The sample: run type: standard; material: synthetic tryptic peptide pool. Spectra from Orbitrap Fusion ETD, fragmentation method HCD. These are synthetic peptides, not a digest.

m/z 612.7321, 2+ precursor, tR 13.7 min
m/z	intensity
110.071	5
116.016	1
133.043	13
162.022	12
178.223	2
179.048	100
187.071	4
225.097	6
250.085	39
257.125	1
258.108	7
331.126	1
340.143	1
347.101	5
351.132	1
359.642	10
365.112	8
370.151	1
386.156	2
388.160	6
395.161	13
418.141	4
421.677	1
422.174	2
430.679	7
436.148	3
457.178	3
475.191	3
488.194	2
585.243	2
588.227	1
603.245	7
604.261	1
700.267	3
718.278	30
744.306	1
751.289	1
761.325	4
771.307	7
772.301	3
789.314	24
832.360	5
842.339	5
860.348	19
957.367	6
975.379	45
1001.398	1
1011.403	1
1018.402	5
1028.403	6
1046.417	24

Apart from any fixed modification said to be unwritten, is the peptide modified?
Yes. On the peptide: carbamidomethylation on C11.

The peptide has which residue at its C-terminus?
The residue is cysteine (C).

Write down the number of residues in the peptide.
It contains 11 residues.

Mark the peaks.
{"y1": 179.048, "b9": 975.379, "y2": 250.085, "b6": 718.278, "b10": 1046.417, "b7": 789.314, "b8": 860.348, "b7++": 395.161, "imm C(cam)": 133.043, "b6++": 359.642, "y3": 365.112, "b5": 603.245, "b8++": 430.679, "internal DAA": 258.108, "b7-H2O": 771.307, "b2": 225.097, "b10-H2O": 1028.403, "b3": 388.160, "b9-H2O": 957.367, "a8": 832.360, "imm H": 110.071, "y3-H2O": 347.101, "b8-H2O": 842.339, "y4-H2O": 418.141, "internal DA": 187.071, "a7": 761.325, "b7-H2O 13C": 772.301, "b6-H2O": 700.267, "y4": 436.148, "b4": 475.191, "b4-H2O": 457.178, "b5-H2O": 585.243, "b9++": 488.194, "b7-H2O++": 386.156, "b3-H2O": 370.151, "internal SQD": 331.126, "b8-H2O++": 421.677, "b6-NH3++": 351.132}

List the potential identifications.
HSYSQDAADAC(cam) (very strong, 99%)

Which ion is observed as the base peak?
The peak at m/z 179.048 comes from y1, that is, the last residue (C), charge 1+.

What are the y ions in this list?
y1, y2, y3 and y4.

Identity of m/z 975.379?
The peak at m/z 975.379 is assigned to b9, which represents the first 9 residues (HSYSQDAAD), charge 1+.

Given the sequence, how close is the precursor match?
From the calculated m/z, 612.7329, an error of -1.4 ppm follows.